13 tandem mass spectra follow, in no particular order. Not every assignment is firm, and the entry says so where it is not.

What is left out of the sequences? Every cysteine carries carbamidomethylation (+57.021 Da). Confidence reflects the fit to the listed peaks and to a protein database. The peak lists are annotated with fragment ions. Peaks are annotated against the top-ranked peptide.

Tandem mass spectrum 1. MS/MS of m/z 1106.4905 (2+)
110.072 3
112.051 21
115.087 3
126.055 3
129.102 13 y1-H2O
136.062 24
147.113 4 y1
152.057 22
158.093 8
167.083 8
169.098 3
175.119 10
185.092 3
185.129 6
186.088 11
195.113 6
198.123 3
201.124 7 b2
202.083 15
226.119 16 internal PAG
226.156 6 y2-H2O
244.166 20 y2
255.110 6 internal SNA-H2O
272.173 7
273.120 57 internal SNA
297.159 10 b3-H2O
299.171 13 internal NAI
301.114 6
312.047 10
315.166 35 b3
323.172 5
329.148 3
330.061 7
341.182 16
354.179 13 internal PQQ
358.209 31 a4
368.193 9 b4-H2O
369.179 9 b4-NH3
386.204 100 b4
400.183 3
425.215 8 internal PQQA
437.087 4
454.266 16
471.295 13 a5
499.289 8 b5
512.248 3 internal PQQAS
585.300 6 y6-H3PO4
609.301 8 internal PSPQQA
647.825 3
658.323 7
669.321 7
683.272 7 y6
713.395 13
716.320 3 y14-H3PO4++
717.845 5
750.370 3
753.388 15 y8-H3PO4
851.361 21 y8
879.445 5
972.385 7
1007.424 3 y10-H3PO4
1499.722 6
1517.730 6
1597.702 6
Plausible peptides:
1. ISNAIPSPQQASS(+79.97)PAGSQS(+79.97)PK (confidence 60%)
2. ISNAIPSPQQAS(+79.97)SPAGSQS(+79.97)PK (confidence 15%)
3. ISNAIPS(+79.97)PQQASSPAGSQS(+79.97)PK (confidence 10%)
4. ISNAIPSPQQASS(+79.97)PAGS(+79.97)QSPK (confidence 10%)
Localization is not certain.

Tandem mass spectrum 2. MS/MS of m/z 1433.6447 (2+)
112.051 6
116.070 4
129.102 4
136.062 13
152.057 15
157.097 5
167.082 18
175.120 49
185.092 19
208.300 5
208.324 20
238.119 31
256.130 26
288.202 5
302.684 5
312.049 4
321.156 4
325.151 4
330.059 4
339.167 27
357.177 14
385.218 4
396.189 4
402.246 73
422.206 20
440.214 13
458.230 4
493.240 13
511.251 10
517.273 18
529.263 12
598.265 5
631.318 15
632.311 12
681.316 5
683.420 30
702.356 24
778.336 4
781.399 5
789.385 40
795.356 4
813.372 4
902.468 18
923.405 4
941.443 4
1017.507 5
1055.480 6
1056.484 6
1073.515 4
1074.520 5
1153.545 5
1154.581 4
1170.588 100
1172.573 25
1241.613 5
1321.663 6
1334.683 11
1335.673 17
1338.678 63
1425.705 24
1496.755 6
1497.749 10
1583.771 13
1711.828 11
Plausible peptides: none found

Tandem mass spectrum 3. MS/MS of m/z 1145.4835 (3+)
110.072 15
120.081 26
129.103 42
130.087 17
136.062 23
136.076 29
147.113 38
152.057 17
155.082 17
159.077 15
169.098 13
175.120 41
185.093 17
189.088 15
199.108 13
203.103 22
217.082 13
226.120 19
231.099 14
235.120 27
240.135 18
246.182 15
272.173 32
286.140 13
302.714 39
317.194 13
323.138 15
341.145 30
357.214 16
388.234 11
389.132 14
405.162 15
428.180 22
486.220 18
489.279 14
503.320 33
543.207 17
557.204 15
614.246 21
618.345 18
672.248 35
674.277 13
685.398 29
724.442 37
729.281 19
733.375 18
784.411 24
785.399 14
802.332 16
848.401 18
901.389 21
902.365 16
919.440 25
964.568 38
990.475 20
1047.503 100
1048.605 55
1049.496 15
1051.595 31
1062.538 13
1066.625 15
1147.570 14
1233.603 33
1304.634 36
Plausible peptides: unknown

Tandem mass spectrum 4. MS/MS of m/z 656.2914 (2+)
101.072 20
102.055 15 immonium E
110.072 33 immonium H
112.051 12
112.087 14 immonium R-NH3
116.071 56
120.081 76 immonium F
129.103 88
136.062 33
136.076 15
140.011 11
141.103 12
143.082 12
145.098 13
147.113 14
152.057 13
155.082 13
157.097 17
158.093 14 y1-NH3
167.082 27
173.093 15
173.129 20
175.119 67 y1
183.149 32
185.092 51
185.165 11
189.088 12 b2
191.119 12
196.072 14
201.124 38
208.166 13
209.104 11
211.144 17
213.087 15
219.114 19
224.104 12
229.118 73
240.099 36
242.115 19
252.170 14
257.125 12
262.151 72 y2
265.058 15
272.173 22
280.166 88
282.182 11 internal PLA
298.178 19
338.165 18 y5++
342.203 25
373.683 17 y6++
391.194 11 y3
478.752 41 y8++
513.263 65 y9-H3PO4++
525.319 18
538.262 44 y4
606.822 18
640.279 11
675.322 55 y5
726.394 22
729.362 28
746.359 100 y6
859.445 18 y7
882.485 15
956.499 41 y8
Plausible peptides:
1. TSS(+79.97)PLAHFESR (confidence 98%)
Share of listed intensity explained: 40%; Bonds covered: 9 of 10; Order taken from the database: T1-S2

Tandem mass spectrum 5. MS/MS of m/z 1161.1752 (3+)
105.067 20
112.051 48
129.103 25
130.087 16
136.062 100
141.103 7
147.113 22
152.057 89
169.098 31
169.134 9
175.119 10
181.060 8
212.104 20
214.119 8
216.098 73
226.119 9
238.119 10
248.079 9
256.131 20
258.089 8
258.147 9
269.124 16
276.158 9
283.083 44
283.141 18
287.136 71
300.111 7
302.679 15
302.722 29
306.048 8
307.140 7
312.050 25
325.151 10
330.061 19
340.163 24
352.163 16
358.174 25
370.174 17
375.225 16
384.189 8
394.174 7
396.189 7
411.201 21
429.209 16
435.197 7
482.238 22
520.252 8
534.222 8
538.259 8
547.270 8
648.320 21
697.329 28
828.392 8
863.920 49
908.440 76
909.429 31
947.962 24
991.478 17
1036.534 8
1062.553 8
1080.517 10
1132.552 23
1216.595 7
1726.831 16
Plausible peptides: unassigned

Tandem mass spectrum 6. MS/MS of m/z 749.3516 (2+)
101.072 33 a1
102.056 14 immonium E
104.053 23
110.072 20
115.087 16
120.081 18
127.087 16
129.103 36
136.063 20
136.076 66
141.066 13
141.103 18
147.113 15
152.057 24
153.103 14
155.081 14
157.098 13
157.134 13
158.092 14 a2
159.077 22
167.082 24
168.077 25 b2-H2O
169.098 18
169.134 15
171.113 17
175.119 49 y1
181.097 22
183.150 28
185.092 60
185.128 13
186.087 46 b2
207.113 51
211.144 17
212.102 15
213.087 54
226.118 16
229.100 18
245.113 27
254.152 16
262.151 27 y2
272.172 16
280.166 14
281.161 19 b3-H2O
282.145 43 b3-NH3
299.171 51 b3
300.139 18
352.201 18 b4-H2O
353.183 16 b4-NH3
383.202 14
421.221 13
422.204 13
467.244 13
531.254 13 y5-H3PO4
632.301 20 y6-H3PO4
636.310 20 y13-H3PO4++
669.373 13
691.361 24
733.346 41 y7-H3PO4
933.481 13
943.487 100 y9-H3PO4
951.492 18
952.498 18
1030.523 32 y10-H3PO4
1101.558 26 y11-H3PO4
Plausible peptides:
1. QGLASPITTAES(+79.97)SR (confidence 80%)
2. QGLASPITTAESS(+79.97)R (confidence 15%)
Localization is not certain.

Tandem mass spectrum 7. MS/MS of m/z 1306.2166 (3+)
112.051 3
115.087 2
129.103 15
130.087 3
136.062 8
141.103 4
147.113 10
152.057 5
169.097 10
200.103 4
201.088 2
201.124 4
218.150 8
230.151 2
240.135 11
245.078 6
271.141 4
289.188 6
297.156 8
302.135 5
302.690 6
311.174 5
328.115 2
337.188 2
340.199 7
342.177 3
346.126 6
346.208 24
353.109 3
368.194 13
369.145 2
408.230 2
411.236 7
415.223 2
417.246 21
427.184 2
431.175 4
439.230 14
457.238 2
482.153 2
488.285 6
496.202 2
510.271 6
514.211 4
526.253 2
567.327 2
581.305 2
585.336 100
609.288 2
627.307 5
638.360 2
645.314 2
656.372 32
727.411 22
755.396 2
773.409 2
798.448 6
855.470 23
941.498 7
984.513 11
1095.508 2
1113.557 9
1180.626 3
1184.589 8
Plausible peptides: unidentified

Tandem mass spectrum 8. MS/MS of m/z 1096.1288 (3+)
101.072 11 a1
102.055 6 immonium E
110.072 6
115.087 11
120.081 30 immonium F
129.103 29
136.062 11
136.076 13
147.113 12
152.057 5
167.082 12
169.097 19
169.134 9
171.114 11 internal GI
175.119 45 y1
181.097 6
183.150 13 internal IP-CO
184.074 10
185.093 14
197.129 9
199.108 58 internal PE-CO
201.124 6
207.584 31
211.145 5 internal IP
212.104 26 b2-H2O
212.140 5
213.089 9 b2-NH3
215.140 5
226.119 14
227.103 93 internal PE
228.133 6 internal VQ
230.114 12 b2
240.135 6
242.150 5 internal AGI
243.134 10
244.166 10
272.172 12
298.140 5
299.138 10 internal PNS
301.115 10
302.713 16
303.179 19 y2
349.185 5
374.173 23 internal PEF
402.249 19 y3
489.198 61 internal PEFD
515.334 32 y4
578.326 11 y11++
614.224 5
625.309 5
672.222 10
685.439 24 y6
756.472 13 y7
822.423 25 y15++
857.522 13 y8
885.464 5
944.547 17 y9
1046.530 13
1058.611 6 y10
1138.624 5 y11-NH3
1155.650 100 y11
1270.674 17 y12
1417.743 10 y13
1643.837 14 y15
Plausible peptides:
1. QTTM(+15.99)MS(+79.97)NAS(+79.97)DDTAIPEFDPNSTAGILVQR (confidence 20%)
2. QTT(+79.97)M(+15.99)MS(+79.97)NASDDTAIPEFDPNSTAGILVQR (confidence 20%)
3. QTT(+79.97)M(+15.99)MSNAS(+79.97)DDTAIPEFDPNSTAGILVQR (confidence 20%)
4. QTTM(+15.99)MS(+79.97)NASDDT(+79.97)AIPEFDPNSTAGILVQR (confidence 10%)
5. something else (confidence 30%)
Localization is not certain.

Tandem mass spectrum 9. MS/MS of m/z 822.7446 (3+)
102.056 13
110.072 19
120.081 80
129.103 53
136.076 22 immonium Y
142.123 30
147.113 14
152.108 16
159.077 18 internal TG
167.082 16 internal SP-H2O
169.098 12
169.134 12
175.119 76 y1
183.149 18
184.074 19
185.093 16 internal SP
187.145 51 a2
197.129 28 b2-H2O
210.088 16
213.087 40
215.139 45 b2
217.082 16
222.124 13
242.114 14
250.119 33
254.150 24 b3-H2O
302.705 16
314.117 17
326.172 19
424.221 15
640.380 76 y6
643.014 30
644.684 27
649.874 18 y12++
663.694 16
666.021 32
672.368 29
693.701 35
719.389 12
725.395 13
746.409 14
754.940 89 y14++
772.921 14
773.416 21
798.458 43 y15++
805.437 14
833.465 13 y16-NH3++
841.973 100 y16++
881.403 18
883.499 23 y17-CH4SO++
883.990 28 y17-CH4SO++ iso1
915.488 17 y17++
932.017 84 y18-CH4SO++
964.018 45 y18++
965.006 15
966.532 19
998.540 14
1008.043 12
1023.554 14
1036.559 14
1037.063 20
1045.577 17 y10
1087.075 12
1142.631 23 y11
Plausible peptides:
1. LTGTS(+79.97)PM(+15.99)SSPIRPGYGKPSPLAR (confidence 95%)
Share of listed intensity explained: 50%; Bonds covered: 11 of 22; Order taken from the database: L1-T2, G3-S5, P10-I11, G14-K17, P18-A22

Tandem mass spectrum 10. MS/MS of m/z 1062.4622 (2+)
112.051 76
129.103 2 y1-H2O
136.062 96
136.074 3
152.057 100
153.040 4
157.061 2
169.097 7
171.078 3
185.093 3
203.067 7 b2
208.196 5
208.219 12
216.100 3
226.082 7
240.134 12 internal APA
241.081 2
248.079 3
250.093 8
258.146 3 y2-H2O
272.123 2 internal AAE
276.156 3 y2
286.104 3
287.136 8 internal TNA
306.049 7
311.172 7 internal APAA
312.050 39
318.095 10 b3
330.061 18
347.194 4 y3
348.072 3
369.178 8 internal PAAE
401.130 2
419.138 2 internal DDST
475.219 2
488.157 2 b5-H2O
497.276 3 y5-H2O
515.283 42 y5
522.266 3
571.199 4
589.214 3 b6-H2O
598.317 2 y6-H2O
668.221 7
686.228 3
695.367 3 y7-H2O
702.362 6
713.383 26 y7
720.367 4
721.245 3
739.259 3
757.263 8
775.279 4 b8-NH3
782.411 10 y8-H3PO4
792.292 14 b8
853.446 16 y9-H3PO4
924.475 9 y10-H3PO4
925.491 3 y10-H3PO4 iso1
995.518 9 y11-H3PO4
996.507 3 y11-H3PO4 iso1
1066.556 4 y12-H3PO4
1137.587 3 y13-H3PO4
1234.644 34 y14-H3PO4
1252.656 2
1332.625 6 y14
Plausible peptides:
1. SDDSTTNAPAAAAAS(+79.97)PTPAAEK (confidence 98%)
Share of listed intensity explained: 37%; Bonds covered: 7 of 21; Order taken from the database: S1-D2, S4-A8, P9-S15, P16-T17, P18-A19, E21-K22

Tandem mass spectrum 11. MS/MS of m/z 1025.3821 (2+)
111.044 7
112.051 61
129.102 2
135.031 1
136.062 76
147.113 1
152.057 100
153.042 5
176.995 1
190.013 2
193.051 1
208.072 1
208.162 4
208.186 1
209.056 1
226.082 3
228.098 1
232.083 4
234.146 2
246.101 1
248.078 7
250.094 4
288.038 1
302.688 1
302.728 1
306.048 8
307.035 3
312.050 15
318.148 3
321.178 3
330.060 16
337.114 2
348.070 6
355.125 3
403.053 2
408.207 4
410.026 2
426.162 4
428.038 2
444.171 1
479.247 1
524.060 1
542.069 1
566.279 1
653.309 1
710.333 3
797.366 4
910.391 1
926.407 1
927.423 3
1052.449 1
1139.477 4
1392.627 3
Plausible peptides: not identified

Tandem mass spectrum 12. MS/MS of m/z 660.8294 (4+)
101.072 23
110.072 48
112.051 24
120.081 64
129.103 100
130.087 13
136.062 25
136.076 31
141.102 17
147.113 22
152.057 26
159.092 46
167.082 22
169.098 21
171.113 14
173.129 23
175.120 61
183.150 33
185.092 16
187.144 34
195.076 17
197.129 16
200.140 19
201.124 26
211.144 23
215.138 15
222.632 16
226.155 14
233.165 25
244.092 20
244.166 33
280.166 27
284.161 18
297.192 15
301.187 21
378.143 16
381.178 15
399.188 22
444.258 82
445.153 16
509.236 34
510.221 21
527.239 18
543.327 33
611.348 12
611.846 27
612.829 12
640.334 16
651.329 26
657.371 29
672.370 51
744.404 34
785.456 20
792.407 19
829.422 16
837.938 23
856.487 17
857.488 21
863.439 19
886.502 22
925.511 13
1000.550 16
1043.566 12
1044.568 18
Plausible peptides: unassigned

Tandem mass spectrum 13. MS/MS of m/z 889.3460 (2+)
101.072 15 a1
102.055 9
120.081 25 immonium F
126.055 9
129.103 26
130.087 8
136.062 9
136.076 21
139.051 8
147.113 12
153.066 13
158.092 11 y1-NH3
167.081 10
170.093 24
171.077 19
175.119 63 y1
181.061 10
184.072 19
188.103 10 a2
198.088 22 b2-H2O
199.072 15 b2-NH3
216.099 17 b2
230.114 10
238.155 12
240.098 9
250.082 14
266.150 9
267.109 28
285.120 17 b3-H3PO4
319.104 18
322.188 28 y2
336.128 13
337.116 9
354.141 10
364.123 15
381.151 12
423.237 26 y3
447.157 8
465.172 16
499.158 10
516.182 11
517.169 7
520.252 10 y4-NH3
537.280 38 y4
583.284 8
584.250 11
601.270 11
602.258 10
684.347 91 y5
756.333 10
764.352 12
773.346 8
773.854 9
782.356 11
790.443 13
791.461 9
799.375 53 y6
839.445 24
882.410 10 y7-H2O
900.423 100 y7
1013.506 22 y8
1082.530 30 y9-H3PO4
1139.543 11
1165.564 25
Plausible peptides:
1. QSS(+79.97)NTS(+79.97)LTDFNTFR (confidence 65%)
2. QSSNT(+79.97)S(+79.97)LTDFNTFR (confidence 30%)
Localization is not certain.

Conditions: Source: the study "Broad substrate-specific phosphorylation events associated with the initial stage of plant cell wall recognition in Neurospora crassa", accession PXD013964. Source species: Neurospora crassa. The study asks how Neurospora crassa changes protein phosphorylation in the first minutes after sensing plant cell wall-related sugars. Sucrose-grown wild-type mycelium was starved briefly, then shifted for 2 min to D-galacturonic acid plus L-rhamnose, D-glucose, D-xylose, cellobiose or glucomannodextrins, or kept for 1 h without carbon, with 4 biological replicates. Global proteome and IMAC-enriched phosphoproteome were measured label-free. Run on Q Exactive.